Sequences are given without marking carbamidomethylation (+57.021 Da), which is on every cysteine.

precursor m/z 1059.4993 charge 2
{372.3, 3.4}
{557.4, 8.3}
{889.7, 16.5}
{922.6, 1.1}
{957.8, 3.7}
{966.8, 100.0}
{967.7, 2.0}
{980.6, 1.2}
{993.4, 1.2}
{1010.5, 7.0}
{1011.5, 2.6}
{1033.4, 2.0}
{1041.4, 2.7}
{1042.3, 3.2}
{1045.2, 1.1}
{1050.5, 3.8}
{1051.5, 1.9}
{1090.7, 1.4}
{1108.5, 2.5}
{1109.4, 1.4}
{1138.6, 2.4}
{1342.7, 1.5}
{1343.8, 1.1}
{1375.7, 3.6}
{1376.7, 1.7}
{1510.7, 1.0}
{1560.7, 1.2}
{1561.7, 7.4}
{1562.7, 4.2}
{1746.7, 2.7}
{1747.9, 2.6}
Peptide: no confident match
Precursor neutral mass: 2116.984 Da

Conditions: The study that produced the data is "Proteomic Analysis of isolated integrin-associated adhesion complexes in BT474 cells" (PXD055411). The biological source of the sample is Homo sapiens. The sample: strain: BT474; material: isolated integrin-associated adhesion complexes. Instrument: LTQ FT. Expect fragment mass errors of up to 0.5 m/z.